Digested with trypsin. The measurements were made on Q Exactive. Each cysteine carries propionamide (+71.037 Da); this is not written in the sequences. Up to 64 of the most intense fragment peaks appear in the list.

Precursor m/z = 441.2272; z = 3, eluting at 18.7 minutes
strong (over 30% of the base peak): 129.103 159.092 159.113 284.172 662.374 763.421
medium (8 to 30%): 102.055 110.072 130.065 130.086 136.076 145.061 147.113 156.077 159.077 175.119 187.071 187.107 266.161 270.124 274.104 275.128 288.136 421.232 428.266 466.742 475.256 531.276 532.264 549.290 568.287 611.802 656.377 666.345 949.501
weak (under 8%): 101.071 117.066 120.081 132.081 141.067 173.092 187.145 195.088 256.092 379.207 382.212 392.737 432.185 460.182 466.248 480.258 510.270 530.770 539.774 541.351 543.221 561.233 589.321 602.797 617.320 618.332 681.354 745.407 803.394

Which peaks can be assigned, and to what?
101.071 Q immonium; 102.055 E immonium; 110.072 H immonium; 117.066 int SG-CO; 129.103 y1-H2O; 130.086 y1-NH3; 145.061 int SG; 147.113 y1; 159.077 int GE-CO; 159.092 W immonium; 159.113 a2; 187.071 int GE; 187.107 b2; 256.092 int SGE-H2O; 266.161 y2-H2O; 270.124 int WT-H2O; 274.104 int SGE; 275.128 int HH; 284.172 y2; 288.136 int WT; 379.207 int IQH; 382.212 y6^2; 421.232 y3; 460.182 int SGEW; 466.248 y7-H2O^2; 466.742 y7-NH3^2; 475.256 y7^2; 480.258 int TIQH; 530.770 y8-H2O^2; 531.276 y4-H2O; 532.264 y4-NH3; 539.774 y8^2; 549.290 y4; 568.287 y9^2; 602.797 y10-H2O^2; 611.802 y10^2; 662.374 y5; 745.407 y6-H2O; 763.421 y6; 949.501 y7

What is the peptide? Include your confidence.
VSGEWTIQHHK
Match confidence: confident, 99%

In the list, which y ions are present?
y1, y2, y3, y4, y5, y6, y7, y8, y9 and y10.

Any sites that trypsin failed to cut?
Zero.

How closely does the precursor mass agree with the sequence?
The calculated value is m/z 441.2264, and the resulting error is +1.7 ppm.

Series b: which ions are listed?
b2.